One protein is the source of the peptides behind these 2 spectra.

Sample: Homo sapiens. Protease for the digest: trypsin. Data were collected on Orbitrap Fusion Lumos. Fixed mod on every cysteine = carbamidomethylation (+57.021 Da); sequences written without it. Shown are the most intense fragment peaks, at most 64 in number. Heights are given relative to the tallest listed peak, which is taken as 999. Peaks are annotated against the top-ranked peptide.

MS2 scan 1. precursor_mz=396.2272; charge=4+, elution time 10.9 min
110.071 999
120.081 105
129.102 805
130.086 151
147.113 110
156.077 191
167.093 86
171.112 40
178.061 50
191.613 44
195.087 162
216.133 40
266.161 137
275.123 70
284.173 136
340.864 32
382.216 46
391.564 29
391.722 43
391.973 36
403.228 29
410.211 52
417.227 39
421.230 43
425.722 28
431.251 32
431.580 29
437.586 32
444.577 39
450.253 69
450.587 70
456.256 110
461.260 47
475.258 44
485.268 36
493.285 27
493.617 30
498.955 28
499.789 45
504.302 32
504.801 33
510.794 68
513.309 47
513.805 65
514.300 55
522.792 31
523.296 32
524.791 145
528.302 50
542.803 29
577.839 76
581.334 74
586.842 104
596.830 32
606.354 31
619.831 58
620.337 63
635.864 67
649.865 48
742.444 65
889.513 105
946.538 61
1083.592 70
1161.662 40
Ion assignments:
- imm H, 110.071
- imm F, 120.081
- y1-18, 129.102
- y1-17, 130.086
- y1, 147.113
- internal GH-28, 167.093
- internal GH, 195.087
- b2, 216.133
- y2-18, 266.161
- internal HH, 275.123
- y2, 284.173
- a4, 382.216
- y9^3, 391.564
- precursor-18^4, 391.722
- precursor-17^4, 391.973
- b4, 410.211
- y3, 421.230
- b7^2, 425.722
- y11^3, 456.256
- b8^2, 475.258
- y12^3, 498.955
- y8-17^2, 504.801
- y8^2, 513.309
- b9^2, 524.791
- b10^2, 581.334
- y9^2, 586.842
- b11^2, 649.865
- b10, 1161.662
Top hit: SKGHFHRVVIHHK (secure, 99%)

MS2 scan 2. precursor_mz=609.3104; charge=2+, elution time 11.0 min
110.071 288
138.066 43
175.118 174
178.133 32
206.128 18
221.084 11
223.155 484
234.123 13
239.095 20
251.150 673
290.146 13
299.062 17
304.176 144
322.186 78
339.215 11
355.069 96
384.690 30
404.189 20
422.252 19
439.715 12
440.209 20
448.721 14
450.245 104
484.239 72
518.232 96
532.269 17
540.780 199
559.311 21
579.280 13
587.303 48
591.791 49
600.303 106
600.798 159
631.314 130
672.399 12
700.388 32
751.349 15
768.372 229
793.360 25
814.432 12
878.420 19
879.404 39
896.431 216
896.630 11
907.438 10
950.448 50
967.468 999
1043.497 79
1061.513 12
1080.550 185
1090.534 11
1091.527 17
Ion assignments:
- imm H, 110.071
- y1, 175.118
- a2, 223.155
- b2, 251.150
- y2, 290.146
- b3-18, 304.176
- b3, 322.186
- y6^2, 384.690
- y3, 404.189
- a4, 422.252
- y7-18^2, 439.715
- y7-17^2, 440.209
- y7^2, 448.721
- b4, 450.245
- y8^2, 484.239
- y4, 518.232
- y9-17^2, 532.269
- y9^2, 540.780
- a5, 559.311
- b5, 587.303
- precursor-18^2, 600.303
- precursor-17^2, 600.798
- y5, 631.314
- b6, 700.388
- y6-17, 751.349
- y6, 768.372
- b7, 814.432
- y7-18, 878.420
- y7-17, 879.404
- y7, 896.431
- y8-17, 950.448
- y8, 967.468
- b9, 1043.497
- y9, 1080.550
Top hit: HLAQHLNNDR (secure, 99%)

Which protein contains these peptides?
Semenogelin-1 (SEMG1, P04279).

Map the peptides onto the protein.
SKGHFHRVVIHHK (119-131), HLAQHLNNDR (448-457).

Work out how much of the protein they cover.
5% of the protein: 23 of 462 residues.